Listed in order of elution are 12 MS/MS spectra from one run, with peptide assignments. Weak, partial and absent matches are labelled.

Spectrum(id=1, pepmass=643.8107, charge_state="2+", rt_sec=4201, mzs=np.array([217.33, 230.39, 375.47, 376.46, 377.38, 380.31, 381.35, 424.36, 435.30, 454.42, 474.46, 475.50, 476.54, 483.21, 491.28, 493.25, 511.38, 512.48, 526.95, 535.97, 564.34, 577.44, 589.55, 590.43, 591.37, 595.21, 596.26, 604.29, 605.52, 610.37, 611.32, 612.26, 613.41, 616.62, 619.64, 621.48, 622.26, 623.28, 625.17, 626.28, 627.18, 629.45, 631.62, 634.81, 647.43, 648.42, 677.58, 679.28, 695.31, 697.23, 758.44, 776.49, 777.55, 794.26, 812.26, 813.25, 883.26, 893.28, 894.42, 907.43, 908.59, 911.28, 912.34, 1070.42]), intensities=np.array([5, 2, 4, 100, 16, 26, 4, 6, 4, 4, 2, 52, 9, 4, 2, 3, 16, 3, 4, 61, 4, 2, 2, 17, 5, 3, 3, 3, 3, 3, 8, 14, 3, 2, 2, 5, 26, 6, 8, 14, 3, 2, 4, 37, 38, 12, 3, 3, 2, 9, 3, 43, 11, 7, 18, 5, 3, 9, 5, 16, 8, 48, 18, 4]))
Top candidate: SEYMEGDVK(tmt)
Estimated confidence: near certain
Other candidates: none close
Formula: C52[13C]4H88N11[15N]O20S
Calculated mass: 1285.6063 Da
Mass error: +0.4 ppm
Annotation: y1 = 376.46 | y7++ = 535.97 | y2 = 475.50 | b8 = 911.28 | y5 = 776.49 | y4 = 647.43 | prec-H2O++ = 634.81 | b3 = 380.31 | b5-H2O = 622.26 | b7 = 812.26 | b8 isotope = 912.34 | y3 = 590.43 | b4 = 511.38 | y1 isotope = 377.38 | y6 = 907.43 | a5 = 612.26 | y4 isotope = 648.42 | y5 isotope = 777.55 | b8-H2O = 893.28 | b6 = 697.23 | y2 isotope = 476.54 | y6 isotope = 908.59 | b7-H2O = 794.26 | b5-H2O isotope = 623.28 | y3 isotope = 591.37 | b7 isotope = 813.25 | b8-H2O isotope = 894.42 | b2 = 217.33 | a4 = 483.21 | b3 isotope = 381.35 | b4-H2O = 493.25 | b6-H2O = 679.28 | b4 isotope = 512.48 | y5-H2O = 758.44 | y4-H2O = 629.45

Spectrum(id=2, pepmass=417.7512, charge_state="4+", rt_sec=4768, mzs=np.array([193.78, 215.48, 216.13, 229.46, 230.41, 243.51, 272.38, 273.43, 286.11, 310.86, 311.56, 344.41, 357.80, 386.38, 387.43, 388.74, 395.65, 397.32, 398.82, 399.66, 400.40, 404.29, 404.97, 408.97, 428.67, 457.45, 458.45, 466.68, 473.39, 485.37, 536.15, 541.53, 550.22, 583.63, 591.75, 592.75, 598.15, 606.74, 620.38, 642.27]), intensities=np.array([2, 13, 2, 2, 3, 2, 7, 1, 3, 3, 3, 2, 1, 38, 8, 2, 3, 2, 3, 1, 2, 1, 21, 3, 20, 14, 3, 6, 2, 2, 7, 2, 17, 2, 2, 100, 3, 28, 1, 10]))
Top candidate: K(tmt)VLFHTDLVNPR
Estimated confidence: likely
Other candidates: none close
Annotation: b8++ = 592.75 | y3 = 386.38 | y10++ = 606.74 | y10+++ = 404.97 | b9+++ = 428.67 | y9++ = 550.22 | b2 = 457.45 | b9++ = 642.27 | y3 isotope = 387.43 | y2 = 272.38 | b7++ = 536.15 | b2 isotope = 458.45

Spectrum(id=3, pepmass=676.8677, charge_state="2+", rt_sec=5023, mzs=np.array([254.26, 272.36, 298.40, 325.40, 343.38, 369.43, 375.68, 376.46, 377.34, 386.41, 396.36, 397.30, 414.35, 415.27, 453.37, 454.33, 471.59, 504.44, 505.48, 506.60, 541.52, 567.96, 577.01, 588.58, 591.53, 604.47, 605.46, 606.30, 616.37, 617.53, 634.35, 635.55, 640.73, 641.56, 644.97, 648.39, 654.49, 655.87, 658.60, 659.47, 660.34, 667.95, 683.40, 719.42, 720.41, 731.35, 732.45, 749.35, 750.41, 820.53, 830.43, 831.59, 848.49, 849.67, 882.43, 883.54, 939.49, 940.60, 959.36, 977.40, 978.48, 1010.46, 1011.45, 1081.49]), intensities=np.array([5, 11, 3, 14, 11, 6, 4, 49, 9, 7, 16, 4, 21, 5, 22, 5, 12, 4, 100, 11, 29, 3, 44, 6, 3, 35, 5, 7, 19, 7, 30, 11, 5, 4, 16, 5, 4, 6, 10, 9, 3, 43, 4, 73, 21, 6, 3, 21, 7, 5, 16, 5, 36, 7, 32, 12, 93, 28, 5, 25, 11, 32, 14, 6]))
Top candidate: SLAAAGYDVEK(tmt)
Estimated confidence: near certain
Other candidates: none close
Formula: C57[13C]4H98N13[15N]O20
Calculated mass: 1351.7186 Da
Mass error: +1.6 ppm
Annotation: y2 = 505.48 | y6 = 939.49 | y4 = 719.42 | y1 = 376.46 | y9++ = 577.01 | prec-H2O++ = 667.95 | b9 = 848.49 | y3 = 604.47 | y7 = 1010.46 | y5 = 882.43 | b7 = 634.35 | y8++ = 541.52 | y6 isotope = 940.60 | b10 = 977.40 | b6-H2O = 453.37 | b5 = 414.35 | y4 isotope = 720.41 | b8 = 749.35 | b7-H2O = 616.37 | b5-H2O = 396.36 | b9-H2O = 830.43 | b4-H2O = 325.40 | y7 isotope = 1011.45 | y5 isotope = 883.54 | b10 isotope = 978.48 | b7 isotope = 635.55 | b4 = 343.38 | b3 = 272.36 | y2 isotope = 506.60 | y1 isotope = 377.34 | b9 isotope = 849.67 | b8 isotope = 750.41 | a7 = 606.30 | b7-H2O isotope = 617.53 | y8 = 1081.49 | b8-H2O = 731.35 | b5 isotope = 415.27 | a9 = 820.53 | b9-H2O isotope = 831.59 | b10-H2O = 959.36 | y3 isotope = 605.46 | b6-H2O isotope = 454.33 | b3-H2O = 254.26 | b5-H2O isotope = 397.30 | b8-H2O isotope = 732.45

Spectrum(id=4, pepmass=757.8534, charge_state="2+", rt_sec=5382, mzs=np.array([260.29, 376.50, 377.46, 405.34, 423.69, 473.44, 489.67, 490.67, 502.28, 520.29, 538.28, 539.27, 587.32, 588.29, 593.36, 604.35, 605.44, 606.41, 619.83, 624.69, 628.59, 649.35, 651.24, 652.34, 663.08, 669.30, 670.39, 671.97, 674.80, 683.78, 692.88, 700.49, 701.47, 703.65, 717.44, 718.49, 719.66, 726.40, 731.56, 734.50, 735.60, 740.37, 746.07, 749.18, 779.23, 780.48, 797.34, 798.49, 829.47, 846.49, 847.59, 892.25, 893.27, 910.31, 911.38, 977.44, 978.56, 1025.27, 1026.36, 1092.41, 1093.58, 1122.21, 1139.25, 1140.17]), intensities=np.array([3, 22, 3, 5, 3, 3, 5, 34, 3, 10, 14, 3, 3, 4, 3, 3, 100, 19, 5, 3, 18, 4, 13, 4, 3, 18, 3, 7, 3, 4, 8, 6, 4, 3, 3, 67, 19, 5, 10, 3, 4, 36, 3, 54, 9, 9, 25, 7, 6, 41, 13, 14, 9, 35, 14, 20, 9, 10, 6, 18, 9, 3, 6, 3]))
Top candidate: DGSYDMQIDNK(tmt)
Estimated confidence: near certain
Other candidates: none close
Formula: C60[13C]4H100N15[15N]O24S
Calculated mass: 1513.6922 Da
Mass error: +0.1 ppm
Annotation: y3 = 605.44 | y4 = 718.49 | prec-H2O++ = 749.18 | y5 = 846.49 | b8 = 910.31 | y2 = 490.67 | b7 = 797.34 | y1 = 376.50 | y6 = 977.44 | y3 isotope = 606.41 | y4 isotope = 719.66 | y7 = 1092.41 | y8++ = 628.59 | b6 = 669.30 | b8 isotope = 911.38 | b5 = 538.28 | y5 isotope = 847.59 | b6-H2O = 651.24 | b5-H2O = 520.29 | b9 = 1025.27 | y7 isotope = 1093.58 | y6 isotope = 978.56 | b7-H2O = 779.23 | b7 isotope = 798.49 | y9++ = 671.97 | b9 isotope = 1026.36 | y5-NH3 = 829.47 | b4-H2O = 405.34 | y3-NH3 = 588.29 | b6-H2O isotope = 652.34 | b3 = 260.29 | y3-H2O = 587.32 | b6 isotope = 670.39 | y1 isotope = 377.46 | b5 isotope = 539.27 | y2-NH3 = 473.44

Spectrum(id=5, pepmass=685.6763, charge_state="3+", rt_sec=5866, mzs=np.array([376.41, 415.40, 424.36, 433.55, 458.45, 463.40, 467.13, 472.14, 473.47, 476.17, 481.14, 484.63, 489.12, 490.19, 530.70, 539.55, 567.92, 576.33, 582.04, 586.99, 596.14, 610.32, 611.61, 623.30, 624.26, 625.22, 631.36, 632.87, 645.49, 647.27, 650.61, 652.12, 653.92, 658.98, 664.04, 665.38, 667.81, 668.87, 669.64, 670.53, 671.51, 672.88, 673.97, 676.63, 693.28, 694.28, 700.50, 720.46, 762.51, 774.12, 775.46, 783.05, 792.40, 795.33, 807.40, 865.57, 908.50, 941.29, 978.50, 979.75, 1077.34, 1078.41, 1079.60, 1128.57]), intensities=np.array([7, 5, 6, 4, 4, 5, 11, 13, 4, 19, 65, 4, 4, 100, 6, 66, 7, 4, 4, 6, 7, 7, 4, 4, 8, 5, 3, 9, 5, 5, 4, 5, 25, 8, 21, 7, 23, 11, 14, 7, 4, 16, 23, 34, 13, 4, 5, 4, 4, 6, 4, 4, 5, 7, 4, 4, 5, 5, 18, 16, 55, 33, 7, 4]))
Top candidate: K(tmt)FWSSLPSTVC(cam)NDER
Estimated confidence: long shot
Other candidates: none close
Annotation: y9++ = 539.55 | y9 = 1077.34 | y9 isotope = 1078.41 | b6 = 978.50 | b10-H2O++ = 672.88 | y5 = 693.28 | y6 = 792.40 | y5 isotope = 694.28 | b5 = 865.57

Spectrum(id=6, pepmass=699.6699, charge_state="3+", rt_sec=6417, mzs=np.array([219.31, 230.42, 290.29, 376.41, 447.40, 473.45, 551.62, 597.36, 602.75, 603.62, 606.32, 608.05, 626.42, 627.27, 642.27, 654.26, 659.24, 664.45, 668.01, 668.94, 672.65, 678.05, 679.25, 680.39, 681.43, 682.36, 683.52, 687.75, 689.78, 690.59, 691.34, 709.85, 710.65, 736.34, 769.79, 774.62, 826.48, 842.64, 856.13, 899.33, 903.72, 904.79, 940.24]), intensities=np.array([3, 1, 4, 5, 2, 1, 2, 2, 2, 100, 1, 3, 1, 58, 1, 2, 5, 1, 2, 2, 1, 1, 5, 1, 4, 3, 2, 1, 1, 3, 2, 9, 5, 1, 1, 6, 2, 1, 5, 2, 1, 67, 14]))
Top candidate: FAAPYEGFIC(cam)ESDHPK(tmt)
Estimated confidence: near certain
Other candidates: none close
Formula: C93[13C]4H138N21[15N]O28S
Calculated mass: 2095.9876 Da
Mass error: +0.1 ppm
Annotation: y13+++ = 603.62 | y13++ = 904.79 | y14+++ = 627.27 | y14++ = 940.24 | y10++ = 709.85 | y11++ = 774.62 | y12++ = 856.13 | b6 = 679.25 | y1 = 376.41 | y9++ = 681.43 | b3 = 290.29 | y8++ = 608.05 | b2 = 219.31 | y7++ = 551.62 | b6 isotope = 680.39

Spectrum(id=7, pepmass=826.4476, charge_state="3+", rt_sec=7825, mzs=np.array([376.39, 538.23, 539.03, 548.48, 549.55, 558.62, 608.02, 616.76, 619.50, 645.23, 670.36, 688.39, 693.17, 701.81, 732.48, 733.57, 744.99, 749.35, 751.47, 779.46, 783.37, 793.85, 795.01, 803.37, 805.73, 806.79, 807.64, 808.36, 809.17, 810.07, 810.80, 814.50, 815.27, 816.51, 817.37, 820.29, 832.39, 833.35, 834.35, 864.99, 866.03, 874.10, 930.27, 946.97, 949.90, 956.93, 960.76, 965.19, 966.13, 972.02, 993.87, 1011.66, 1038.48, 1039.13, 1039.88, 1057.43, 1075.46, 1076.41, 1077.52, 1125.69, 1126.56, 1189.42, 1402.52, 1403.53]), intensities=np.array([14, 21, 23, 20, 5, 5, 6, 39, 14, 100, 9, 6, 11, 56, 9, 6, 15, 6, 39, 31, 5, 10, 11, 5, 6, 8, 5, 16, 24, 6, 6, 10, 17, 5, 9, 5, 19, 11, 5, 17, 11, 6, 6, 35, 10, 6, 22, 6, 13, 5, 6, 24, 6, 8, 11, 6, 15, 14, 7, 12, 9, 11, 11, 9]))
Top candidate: INTQEYLDVLGRPM(ox)VLAGDK(tmt)
Estimated confidence: very likely
Other candidates: none close
Formula: C106[13C]4H182N27[15N]O34S
Calculated mass: 2476.3199 Da
Mass error: +0.5 ppm
Annotation: y10++ = 645.23 | y11++ or b12++ = 701.81 | y9++ = 616.76 | y15++ = 946.97 | y3 = 548.48 | b14-H2O++ = 815.27 | y13++ = 808.36 | y17++ or y8 = 1075.46 | y1 = 376.39 | y4 = 619.50 | y18++ = 1125.69 | y6-NH3 = 814.50 | y5 = 732.48 | b16++ = 930.27 | b6 = 749.35 | y3 isotope = 549.55

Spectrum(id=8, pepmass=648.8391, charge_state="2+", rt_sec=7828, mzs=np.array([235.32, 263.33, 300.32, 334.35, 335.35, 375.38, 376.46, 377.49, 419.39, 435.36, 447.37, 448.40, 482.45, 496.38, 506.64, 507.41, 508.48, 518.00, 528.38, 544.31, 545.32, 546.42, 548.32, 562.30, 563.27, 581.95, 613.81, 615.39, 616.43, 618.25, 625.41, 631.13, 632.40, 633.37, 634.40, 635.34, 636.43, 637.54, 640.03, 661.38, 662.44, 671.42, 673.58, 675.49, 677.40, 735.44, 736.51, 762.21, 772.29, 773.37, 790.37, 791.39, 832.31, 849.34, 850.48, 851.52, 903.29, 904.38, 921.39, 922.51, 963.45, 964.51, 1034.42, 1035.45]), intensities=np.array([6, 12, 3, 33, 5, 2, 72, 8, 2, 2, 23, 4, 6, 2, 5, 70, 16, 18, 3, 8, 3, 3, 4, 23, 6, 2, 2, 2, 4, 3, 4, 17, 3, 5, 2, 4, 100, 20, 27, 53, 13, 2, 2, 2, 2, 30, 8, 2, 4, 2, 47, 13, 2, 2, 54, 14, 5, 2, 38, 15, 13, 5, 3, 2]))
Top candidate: DFALDVEMK(tmt)
Estimated confidence: near certain
Other candidates: none close
Formula: C55[13C]4H94N11[15N]O18S
Calculated mass: 1295.6634 Da
Mass error: +0.2 ppm
Annotation: y3 = 636.43 | y1 = 376.46 | y2 = 507.41 | y5 = 850.48 | b6 = 661.38 | b7 = 790.37 | b8 = 921.39 | b3 = 334.35 | y4 = 735.44 | prec-H2O++ = 640.03 | b4 = 447.37 | b5 = 562.30 | y3 isotope = 637.54 | y7++ = 518.00 | y2 isotope = 508.48 | b8 isotope = 922.51 | y5 isotope = 851.52 | b7 isotope = 791.39 | y6 = 963.45 | b6 isotope = 662.44 | b2 = 263.33 | y1 isotope = 377.49 | b5-H2O = 544.31 | y4 isotope = 736.51 | a2 = 235.32 | b5 isotope = 563.27 | y6++ = 482.45 | a6 = 633.37 | y6 isotope = 964.51 | b4 isotope = 448.40 | b7-H2O = 772.29 | b5-H2O isotope = 545.32 | a4 = 419.39 | b7-H2O isotope = 773.37

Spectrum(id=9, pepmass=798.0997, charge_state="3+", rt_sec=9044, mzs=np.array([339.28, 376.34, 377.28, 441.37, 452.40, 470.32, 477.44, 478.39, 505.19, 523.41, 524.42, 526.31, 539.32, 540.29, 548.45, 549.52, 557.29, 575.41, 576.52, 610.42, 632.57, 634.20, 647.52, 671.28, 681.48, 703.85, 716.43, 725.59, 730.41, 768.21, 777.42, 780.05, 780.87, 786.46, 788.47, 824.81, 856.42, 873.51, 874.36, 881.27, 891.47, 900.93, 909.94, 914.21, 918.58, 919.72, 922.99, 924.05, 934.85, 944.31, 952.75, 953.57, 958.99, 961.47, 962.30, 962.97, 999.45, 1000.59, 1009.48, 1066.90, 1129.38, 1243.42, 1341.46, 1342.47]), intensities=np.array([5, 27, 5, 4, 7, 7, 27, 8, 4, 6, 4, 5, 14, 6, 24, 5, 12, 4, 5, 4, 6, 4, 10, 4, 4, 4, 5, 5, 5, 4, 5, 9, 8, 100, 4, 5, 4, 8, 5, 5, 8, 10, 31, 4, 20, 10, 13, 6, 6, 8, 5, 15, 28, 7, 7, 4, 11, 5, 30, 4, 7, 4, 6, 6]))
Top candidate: EINLSPDSSSVIVSGLM(ox)VATK(tmt)
Estimated confidence: near certain
Other candidates: none close
Formula: C100[13C]4H179N24[15N]O36S
Calculated mass: 2391.2770 Da
Mass error: +0.1 ppm
Annotation: y16-H2O++ or y16-NH3++ = 909.94 | b20++ or y18-H2O++ = 1009.48 | y1 = 376.34 | y2 = 477.44 | y3 = 548.45 | y16++ = 918.58 | b5-H2O = 539.32 | b18++ = 922.99 | b5 = 557.29 | y4 = 647.52 | b17++ = 873.51 | y2 isotope = 478.39 | y17++ = 962.30 | b4-H2O = 452.40 | b4 = 470.32 | y10++ = 632.57 | y1 isotope = 377.28 | b3-H2O = 339.28 | y3 isotope = 549.52 | y12++ = 725.59 | b8 = 856.42

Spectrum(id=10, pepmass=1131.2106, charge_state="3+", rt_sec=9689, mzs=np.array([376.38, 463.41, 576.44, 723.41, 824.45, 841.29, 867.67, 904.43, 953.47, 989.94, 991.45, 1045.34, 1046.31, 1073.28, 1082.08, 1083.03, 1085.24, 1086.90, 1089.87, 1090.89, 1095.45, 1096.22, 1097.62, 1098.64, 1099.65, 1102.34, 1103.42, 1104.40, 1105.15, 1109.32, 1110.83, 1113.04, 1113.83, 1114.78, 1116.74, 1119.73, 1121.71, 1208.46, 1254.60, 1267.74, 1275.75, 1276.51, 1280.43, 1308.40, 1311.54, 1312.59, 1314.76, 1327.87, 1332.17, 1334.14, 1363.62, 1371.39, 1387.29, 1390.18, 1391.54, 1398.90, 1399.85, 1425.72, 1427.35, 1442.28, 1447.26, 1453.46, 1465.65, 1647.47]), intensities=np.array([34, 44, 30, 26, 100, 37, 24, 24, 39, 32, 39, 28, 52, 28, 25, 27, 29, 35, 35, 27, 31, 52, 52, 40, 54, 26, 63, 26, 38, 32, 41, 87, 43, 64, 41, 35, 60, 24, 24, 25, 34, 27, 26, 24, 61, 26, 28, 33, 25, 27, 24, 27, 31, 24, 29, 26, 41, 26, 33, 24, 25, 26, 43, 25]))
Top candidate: TLGYQYDPEQLDLAENMVSQNDGSFISK(tmt)
Estimated confidence: very likely
Other candidates: none close
Formula: C145[13C]4H228N35[15N]O52S
Calculated mass: 3390.6129 Da
Mass error: -0.9 ppm
Annotation: y10 = 1311.54 | y8 = 1096.22 | y2 = 463.41 | b26++ = 1465.65 | b17++ = 991.45 | b7 = 841.29 | y1 = 376.38 | y3 = 576.44 | y22++ = 1334.14 | a11 = 1280.43 | y4 = 723.41 | y10 isotope = 1312.59 | b11 = 1308.40 | y6 = 867.67

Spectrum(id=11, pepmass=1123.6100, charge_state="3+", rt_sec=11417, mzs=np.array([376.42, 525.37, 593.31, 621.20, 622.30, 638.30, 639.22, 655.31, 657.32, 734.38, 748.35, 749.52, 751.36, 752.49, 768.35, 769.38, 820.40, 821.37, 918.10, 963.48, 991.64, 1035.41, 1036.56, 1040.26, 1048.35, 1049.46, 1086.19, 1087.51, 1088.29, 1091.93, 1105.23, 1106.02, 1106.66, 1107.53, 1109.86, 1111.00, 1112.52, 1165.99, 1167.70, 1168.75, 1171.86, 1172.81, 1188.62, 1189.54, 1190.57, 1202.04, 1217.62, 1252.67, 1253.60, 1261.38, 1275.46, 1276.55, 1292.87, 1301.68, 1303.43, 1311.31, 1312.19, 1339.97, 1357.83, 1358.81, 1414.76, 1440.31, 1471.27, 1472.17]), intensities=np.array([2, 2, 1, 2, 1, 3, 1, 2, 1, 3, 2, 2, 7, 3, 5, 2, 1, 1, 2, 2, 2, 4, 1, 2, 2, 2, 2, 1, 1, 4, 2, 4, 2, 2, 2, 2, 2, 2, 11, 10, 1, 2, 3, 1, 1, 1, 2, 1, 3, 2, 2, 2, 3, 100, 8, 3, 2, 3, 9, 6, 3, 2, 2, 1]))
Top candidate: IENANLIPAVPDDK(tmt)FQDLLDAVWADK(tmt)
Estimated confidence: near certain
Other candidates: none close
Formula: C148[13C]8H244N34[15N]2O46
Calculated mass: 3367.8070 Da
Mass error: +0.4 ppm
Annotation: y19++ = 1301.68 | y16++ = 1167.70 | y20++ = 1357.83 | b7-NH3 = 751.36 | b7 = 768.35 | b10 = 1035.41 | b7-NH3 isotope = 752.49 | b6-NH3 = 638.30 | b22++ = 1311.31 | b6 = 655.31 | y4 = 748.35 | b7 isotope = 769.38 | b6-NH3 isotope = 639.22 | b10 isotope = 1036.56

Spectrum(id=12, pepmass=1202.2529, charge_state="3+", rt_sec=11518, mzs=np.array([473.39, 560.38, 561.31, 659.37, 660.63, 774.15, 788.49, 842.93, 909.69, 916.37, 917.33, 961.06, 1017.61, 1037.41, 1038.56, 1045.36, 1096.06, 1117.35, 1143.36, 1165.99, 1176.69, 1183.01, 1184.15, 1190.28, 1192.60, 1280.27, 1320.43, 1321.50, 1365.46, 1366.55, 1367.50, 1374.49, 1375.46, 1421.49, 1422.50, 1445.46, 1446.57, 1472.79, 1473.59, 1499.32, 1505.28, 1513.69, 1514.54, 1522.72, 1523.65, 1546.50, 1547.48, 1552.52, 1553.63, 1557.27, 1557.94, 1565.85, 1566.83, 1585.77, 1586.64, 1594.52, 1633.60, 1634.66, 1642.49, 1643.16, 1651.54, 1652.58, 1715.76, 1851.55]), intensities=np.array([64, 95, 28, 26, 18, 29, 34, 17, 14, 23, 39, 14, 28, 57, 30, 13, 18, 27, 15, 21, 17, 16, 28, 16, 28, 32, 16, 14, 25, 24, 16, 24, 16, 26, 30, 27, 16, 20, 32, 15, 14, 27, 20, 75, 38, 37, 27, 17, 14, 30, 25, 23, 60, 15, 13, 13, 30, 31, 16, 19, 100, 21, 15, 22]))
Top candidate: (tmt)-LESTENTLQEATSSISLM(ox)TQ(deam)FEQEVSGLQR with an M+2 precursor
Estimated confidence: likely
Other candidates: (tmt)-LESTENTLQEATSSISLM(ox)TQFEQEVSGLQR with an M+3 precursor (long shot)
Deamidation and a 13C precursor both add about 1 Da.
Annotation (top candidate): y5 = 560.38 | y27++ = 1522.72 | y4 = 473.39 | b15++ = 917.33 | b12 = 1546.50 | y7 = 788.49 | b13 isotope = 1634.66 | y12 = 1422.50 | b13 = 1633.60 | y5 isotope = 561.31 | b17++ = 1017.61 | y10 = 1192.60 | b12 isotope = 1547.48 | b8 = 1117.35 | b11 = 1445.46 | y6 = 659.37 | b10 = 1374.49 | y8 = 916.37 | b26++ = 1565.85 | b24++ = 1472.79 | y13-NH3 = 1552.52 | b10 isotope = 1375.46 | b11 isotope = 1446.57 | y13-NH3 isotope = 1553.63 | b16++ = 961.06 | y9 = 1045.36 | b27++ = 1594.52

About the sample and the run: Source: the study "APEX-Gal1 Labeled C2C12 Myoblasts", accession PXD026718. Species: Mus musculus. The study looks for cell-surface interaction partners of the glycan binding protein galectin-1 in mouse myoblasts, since these interactions influence myogenic differentiation. A proximity labeling (APEX) galectin-1 construct biotinylated nearby proteins, which were enriched on streptavidin and quantified by TMT-multiplexed LC-MS/MS. The sample: strain: C2C12; material: myoblast cells; treatment: APEX-galectin-1 proximity labeling; extract: streptavidin enrichment of biotinylated proteins. Proteins were digested with trypsin. Instrument used: Orbitrap Fusion. Fragmentation used: CID. Fragments were measured at unit resolution, so match them within 0.5 m/z.